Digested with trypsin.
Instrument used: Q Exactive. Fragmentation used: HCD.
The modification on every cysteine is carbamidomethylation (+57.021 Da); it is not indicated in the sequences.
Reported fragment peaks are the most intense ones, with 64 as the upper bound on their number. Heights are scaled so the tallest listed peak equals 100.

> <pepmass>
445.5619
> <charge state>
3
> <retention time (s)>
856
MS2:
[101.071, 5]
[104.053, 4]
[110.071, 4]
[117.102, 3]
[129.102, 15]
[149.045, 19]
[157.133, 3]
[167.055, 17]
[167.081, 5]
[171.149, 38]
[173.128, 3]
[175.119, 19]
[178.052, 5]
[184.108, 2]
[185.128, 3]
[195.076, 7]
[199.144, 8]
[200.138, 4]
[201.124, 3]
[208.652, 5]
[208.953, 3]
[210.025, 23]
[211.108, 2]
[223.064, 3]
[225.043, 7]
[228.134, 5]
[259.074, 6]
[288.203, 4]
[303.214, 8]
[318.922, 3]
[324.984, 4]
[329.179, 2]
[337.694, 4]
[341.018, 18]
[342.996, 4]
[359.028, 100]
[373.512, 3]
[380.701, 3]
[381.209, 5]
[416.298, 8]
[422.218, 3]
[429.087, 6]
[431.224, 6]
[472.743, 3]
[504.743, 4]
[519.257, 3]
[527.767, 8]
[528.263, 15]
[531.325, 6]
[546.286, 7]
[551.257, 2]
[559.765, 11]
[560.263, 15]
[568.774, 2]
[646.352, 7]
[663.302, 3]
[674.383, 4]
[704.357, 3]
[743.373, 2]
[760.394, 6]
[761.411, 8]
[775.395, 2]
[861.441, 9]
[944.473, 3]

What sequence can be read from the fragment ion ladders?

Precursor m/z 445.5619, charge 3+, neutral mass 1333.664 Da.

The y-ion series, read from the C-terminus, with a start of 19.018 (water plus a proton):
y1 175.119: +156.101 = R
y2 303.214: +128.095 = K
y3 416.298: +113.084 = L/I
y4 531.325: +115.027 = D
y5 646.352: +115.027 = D
y6 760.394: +114.042 = N
y7 861.441: +101.047 = T
How far from the last y ion to MH+? 473.23 = a gap (residues unknown)

Putting the steps together: <gap 473.23>TNDDLKR. This is not a full sequence. L stands for leucine or isoleucine, which have the same mass.

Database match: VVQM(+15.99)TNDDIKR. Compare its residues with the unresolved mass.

VVQM(+15.99) accounts for the 473.23 gap (calc. 473.231).
The peptide's calculated mass is 1333.666 Da.

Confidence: almost certain
Interpreted peaks: imm. Q = 101.071, imm. M = 104.053, a2 = 171.149, y1 = 175.119, b2 = 199.144, y3-NH3^2 = 200.138, y3^2 = 208.652, y2 = 303.214, y6^2 = 380.701, y3 = 416.298, y7-H2O^2 = 422.218, y7^2 = 431.224, y8-CH4SO^2 = 472.743, y8^2 = 504.743, y4 = 531.325, y9-H2O^2 = 559.765, y9-NH3^2 = 560.263, y9^2 = 568.774, y5 = 646.352, y6-NH3 = 743.373, y6 = 760.394, y7 = 861.441, y8-CH4SO = 944.473